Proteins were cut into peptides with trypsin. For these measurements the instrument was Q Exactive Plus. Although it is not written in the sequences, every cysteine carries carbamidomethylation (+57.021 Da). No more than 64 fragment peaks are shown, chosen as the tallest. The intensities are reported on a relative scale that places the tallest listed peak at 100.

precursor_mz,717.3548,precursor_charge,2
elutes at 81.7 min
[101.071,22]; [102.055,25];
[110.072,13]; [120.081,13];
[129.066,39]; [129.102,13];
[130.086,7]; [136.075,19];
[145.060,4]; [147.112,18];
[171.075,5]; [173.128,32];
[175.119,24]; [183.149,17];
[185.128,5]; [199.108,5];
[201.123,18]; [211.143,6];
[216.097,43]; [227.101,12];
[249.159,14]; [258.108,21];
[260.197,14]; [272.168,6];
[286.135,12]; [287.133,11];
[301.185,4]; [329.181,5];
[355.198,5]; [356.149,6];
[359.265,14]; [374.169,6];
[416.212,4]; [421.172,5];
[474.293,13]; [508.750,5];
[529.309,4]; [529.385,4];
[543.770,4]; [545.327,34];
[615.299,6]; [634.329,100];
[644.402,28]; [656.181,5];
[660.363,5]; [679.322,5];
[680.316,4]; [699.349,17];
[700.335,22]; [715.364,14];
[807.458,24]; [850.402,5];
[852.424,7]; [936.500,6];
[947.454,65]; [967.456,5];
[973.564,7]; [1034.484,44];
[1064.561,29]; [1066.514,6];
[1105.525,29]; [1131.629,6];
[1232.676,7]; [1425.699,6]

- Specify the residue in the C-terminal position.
  Arginine [R].

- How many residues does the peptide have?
  Its length is 14 residues.

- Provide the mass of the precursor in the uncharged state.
  1432.695 Da, found by subtracting 1.00728 from the m/z and multiplying the difference by 2.

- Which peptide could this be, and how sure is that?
  SGALASPTDPFQSR
ID confidence: 99%

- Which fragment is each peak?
  y5	634.329
y8	947.454
y9	1034.484
b3	216.097
y10	1105.525
y1	175.119
Q immonium	101.071
F immonium	120.081
b4	329.181
y7	850.402
b2	145.060
a4	301.185

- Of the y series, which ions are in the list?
  y1, y5, y7, y8, y9 and y10.

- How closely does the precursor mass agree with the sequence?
  The mass error is +0.3 ppm, as the calculated m/z is 717.3546.